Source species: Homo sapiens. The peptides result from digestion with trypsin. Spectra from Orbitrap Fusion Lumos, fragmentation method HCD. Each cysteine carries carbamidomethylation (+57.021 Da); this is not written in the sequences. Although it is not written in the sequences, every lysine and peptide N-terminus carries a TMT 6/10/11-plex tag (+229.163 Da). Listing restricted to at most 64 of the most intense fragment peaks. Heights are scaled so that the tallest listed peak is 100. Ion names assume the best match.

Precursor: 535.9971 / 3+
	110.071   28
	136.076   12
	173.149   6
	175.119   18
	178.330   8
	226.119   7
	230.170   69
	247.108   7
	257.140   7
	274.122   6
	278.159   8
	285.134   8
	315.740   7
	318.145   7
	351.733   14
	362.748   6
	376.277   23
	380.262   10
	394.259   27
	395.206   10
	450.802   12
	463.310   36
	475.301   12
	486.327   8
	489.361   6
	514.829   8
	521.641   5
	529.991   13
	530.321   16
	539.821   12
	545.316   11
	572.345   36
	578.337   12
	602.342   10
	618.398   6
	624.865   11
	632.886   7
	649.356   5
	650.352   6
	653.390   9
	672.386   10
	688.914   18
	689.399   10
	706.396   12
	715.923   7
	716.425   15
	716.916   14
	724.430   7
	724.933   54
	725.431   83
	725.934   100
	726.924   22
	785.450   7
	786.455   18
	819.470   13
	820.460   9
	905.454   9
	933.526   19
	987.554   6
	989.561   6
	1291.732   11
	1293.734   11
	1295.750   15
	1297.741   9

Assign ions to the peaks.
230.170 (whole tag), 376.277 (y1), 394.259 (b3 2+), 450.802 (b4 2+), 463.310 (y2), 514.829 (b5 2+), 529.991 (parent-H2O 3+), 530.321 (parent-NH3 3+), 572.345 (b6 2+), 578.337 (y3), 653.390 (y7 2+), 706.396 (y4)

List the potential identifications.
AKELQDSK - almost certain, 99%